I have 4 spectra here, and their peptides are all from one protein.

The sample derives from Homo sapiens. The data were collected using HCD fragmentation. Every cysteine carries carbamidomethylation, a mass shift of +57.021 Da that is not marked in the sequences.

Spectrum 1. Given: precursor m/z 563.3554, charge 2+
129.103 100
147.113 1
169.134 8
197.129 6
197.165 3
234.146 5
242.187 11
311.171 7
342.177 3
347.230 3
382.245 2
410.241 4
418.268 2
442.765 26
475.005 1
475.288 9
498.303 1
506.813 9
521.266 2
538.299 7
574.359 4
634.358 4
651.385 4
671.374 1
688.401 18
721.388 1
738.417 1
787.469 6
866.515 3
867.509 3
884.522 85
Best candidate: IKPVNVGALSK
Match confidence: near certain, 99%
Peaks accounted for: 129.103 -> y(1)-H2O, 884.522 -> y(9), 442.765 -> y(9) 2+, 688.401 -> y(7), 242.187 -> b(2), 475.288 -> y(5), 506.813 -> y(10) 2+, 169.134 -> PV-CO internal, 311.171 -> PVN internal, 538.299 -> PVNVGA internal, 197.129 -> PV internal, 787.469 -> y(8), 234.146 -> y(2), 410.241 -> PVNV internal, 574.359 -> y(6), 866.515 -> y(9)-H2O, 342.177 -> NVGA internal, 347.230 -> y(3), 418.268 -> y(4), 147.113 -> y(1), 498.303 -> y(10)-NH3 2+, 671.374 -> y(7)-NH3

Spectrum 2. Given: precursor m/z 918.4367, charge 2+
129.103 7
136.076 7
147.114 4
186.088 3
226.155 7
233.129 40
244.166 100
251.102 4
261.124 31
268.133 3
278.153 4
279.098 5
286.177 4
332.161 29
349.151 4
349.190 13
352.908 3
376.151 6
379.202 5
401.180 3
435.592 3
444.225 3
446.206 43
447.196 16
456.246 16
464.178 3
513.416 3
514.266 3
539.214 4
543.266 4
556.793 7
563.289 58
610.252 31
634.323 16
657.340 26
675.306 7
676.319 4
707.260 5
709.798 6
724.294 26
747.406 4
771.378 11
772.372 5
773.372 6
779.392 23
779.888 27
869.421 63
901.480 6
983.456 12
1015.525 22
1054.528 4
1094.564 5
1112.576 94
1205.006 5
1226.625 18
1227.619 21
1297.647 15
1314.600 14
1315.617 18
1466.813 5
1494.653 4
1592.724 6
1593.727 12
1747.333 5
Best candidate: YDPYANPPNYGKPDPK
Match confidence: near certain, 98%
Peaks accounted for: 244.166 -> y(2), 1112.576 -> y(10), 446.206 -> PYAN internal, 233.129 -> PY-CO internal, 610.252 -> b(5), 261.124 -> PY internal, 332.161 -> PYA internal, 779.888 -> y(14) 2+ M+1, 724.294 -> b(6), 657.340 -> PPNYGK internal, 779.392 -> y(14) 2+, 1015.525 -> y(9), 1227.619 -> y(11) M+1, 1226.625 -> y(11), 456.246 -> y(4), 1297.647 -> y(12), 349.190 -> YGK internal, 129.103 -> y(1)-H2O, 136.076 -> imm Y, 556.793 -> y(10) 2+, 226.155 -> y(2)-H2O, 376.151 -> b(3), 1592.724 -> b(14), 707.260 -> b(6)-NH3, 1094.564 -> y(10)-H2O, 279.098 -> b(2), 349.151 -> YAN internal, 147.114 -> y(1), 539.214 -> b(4), 251.102 -> a(2), 186.088 -> AN internal

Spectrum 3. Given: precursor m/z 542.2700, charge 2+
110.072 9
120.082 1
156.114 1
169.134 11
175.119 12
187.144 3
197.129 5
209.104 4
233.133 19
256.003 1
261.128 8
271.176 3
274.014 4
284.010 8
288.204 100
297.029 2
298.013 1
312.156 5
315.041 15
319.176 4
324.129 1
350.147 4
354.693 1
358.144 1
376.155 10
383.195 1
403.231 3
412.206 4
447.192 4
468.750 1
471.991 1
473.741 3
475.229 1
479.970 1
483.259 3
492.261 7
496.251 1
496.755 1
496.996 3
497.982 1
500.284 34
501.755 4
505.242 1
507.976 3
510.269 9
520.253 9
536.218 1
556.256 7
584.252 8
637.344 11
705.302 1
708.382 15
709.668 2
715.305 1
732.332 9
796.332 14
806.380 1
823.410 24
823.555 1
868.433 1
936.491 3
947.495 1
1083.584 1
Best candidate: M(+15.99)LDAHPDIR
Match confidence: near certain, 99%
Peaks accounted for: 288.204 -> y(2), 500.284 -> y(4), 823.410 -> y(7), 233.133 -> a(2), 708.382 -> y(6), 796.332 -> b(7), 175.119 -> y(1), 637.344 -> y(5), 376.155 -> b(3), 510.269 -> precursor-CH4SO 2+, 110.072 -> imm H, 732.332 -> b(7)-CH4SO, 520.253 -> b(5)-CH4SO, 261.128 -> b(2), 584.252 -> b(5), 556.256 -> a(5), 312.156 -> b(3)-CH4SO, 197.129 -> b(2)-CH4SO, 319.176 -> y(5) 2+, 350.147 -> HPD internal, 447.192 -> b(4), 209.104 -> AH internal, 412.206 -> y(7) 2+, 271.176 -> y(2)-NH3, 483.259 -> y(4)-NH3, 403.231 -> y(3), 936.491 -> y(8), 468.750 -> y(8) 2+, 324.129 -> DAH internal, 383.195 -> b(4)-CH4SO, 806.380 -> y(7)-NH3, 354.693 -> y(6) 2+, 358.144 -> b(3)-H2O

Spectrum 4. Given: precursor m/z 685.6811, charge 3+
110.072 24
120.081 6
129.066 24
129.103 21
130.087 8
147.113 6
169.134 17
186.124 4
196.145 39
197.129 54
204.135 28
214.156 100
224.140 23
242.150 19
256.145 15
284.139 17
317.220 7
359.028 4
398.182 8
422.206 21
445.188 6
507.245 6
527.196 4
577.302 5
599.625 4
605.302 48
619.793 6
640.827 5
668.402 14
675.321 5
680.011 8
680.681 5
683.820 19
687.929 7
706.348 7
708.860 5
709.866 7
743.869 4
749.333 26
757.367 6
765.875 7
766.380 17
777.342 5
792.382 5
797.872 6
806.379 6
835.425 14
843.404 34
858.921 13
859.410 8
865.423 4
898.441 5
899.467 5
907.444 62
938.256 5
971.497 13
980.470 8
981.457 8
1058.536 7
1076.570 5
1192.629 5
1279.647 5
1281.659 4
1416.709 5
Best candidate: QIPWNHSVLHHEEMIGK
Match confidence: near certain, 99%
Peaks accounted for: 214.156 -> a(2), 907.444 -> y(15) 2+, 605.302 -> y(15) 3+, 843.404 -> y(7), 204.135 -> y(2), 110.072 -> imm H, 224.140 -> b(2)-H2O, 422.206 -> y(7) 2+, 129.103 -> y(1)-H2O, 242.150 -> b(2), 284.139 -> PW internal, 256.145 -> PW-CO internal, 858.921 -> y(14) 2+, 130.087 -> y(1)-NH3, 398.182 -> PWN internal, 680.011 -> precursor-NH3 3+, 980.470 -> y(8), 706.348 -> y(6), 1058.536 -> b(9)-NH3, 317.220 -> y(3), 765.875 -> y(13) 2+, 757.367 -> y(13)-NH3 2+, 147.113 -> y(1), 1279.647 -> y(11), 1416.709 -> y(12), 1192.629 -> y(10), 708.860 -> y(12) 2+, 898.441 -> y(15)-H2O 2+, 577.302 -> y(5), 527.196 -> HEEM internal, 186.124 -> y(2)-H2O

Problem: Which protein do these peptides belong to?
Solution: Protein-tyrosine sulfotransferase 1 (TPST1, O60507).

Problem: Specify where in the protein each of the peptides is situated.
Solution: MLDAHPDIR (88-96), QIPWNHSVLHHEEMIGK (258-274), IKPVNVGALSK (291-301), YDPYANPPNYGKPDPK (326-341).

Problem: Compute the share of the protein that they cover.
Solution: 14% of the sequence (53 out of 370 residues).